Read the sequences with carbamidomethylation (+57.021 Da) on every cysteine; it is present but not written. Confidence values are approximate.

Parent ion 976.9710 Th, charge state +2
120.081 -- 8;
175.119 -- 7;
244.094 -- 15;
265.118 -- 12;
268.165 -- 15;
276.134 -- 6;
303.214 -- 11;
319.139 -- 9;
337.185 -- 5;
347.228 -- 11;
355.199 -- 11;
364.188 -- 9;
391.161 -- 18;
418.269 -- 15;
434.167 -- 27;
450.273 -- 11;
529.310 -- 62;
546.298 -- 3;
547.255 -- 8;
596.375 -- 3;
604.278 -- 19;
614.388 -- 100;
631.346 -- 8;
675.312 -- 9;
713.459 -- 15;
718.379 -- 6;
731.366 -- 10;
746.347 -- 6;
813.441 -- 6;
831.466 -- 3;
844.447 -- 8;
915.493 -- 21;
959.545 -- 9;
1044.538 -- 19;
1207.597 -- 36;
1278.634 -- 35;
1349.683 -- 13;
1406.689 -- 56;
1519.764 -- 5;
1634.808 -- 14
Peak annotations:
* 175.119 = y1 +R
* 303.214 = y2 +K
* 529.310 = y4 +PE
* 731.366 = y6 +SD
* 844.447 = y7 +L
* 915.493 = y8 +A
* 1044.538 = y9 +E
* 1207.597 = y10 +Y
* 1278.634 = y11 +A
* 1349.683 = y12 +A
* 1406.689 = y13 +G
* 1519.764 = y14 +L
* 1634.808 = y15 +D
* 319.139 = b2 +(+43.01)-FQ
* 434.167 = b3 +D
* 547.255 = b4 +L
* 604.278 = b5 +G
* 675.312 = b6 +A
* 746.347 = b7 +A
* 244.094 = internal QD
* 337.185 = internal PEK-H2O
* 355.199 = internal PEK
* 120.081 = Imm-F
Best match: (+43.01)-FQDLGAAYEALSDPEKR
Probability: 0.85
Modified residues: carbamylation on the N-terminus; Elemental formula: C85H129N23O30; Monoisotopic mass: 1951.9276 Da; Intensity explained: 62%; Cleavages seen: 13 of 16; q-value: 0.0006; Neutral mass: 1951.927 Da

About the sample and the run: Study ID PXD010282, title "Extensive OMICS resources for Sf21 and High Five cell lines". Species listed for the study: Spodoptera frugiperda and Trichoplusia ni. Conditions of this sample: strain: High Five; material: cells; extract: tryptic peptides, high pH reversed-phase prefractionated; method: MaxQuant Andromeda peak list, HCD FTMS. The sample was digested using trypsin. Charge deconvolution was applied to those fragments whose charge was readable.